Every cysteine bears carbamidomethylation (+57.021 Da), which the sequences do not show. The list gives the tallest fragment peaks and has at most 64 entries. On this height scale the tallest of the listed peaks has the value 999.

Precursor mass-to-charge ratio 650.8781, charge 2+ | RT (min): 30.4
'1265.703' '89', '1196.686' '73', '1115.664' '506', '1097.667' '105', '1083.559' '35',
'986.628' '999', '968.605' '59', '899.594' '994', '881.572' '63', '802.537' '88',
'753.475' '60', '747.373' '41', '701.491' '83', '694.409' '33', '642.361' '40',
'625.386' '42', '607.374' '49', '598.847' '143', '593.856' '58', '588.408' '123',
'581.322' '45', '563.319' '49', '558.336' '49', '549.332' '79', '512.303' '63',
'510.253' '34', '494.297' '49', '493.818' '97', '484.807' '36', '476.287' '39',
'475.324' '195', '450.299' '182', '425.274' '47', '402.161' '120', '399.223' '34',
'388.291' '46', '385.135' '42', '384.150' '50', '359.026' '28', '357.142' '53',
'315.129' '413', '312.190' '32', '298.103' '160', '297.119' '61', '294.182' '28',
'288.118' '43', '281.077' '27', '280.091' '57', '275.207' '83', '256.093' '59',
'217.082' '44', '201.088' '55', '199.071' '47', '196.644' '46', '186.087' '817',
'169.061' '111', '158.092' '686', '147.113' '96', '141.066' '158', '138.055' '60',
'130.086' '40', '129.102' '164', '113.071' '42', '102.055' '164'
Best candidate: NAESPTLLSLKK
Est. probability: 99%
PTMs: none
Chemical formula: C57H101N15O19
Monoisotopic mass: 1299.7398 Da
Backbone bonds with an ion: 11 of 11
Protein: Coatomer subunit alpha (SMACR_03535, A0A8S8ZZB5)
Location: 360-371
Protein's organism: Sordaria macrospora
Order taken from the database: none
Peak assignments: immonium E 102.055, y1-H2O 129.102, y1-NH3 130.086, y1 147.113, a2 158.092, b2-NH3 169.061, b2 186.087, internal-ES-H2O 199.071, internal-AE 201.088, internal-ES 217.082, y2 275.207, internal-AES 288.118, internal-PTL-H2O 294.182, b3-H2O 297.119, b3-NH3 298.103, internal-PTL 312.190, b3 315.129, b4-H2O 384.150, b4-NH3 385.135, y3 388.291, internal-SPTL 399.223, b4 402.161, internal-PTLL 425.274, y8²⁺ 450.299, y4 475.324, y9-H2O²⁺ 484.807, y9²⁺ 493.818, y10-H2O²⁺ 549.332, y10²⁺ 558.336, y5 588.408, y11²⁺ 593.856, p-NH3²⁺ 642.361, y6 701.491, y7 802.537, y8-H2O 881.572, y8 899.594, y9-H2O 968.605, y9 986.628, y10 1115.664

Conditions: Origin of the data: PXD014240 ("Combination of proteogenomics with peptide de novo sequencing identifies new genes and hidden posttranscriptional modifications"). The sample was prepared from Sordaria macrospora. Proteins were digested with trypsin.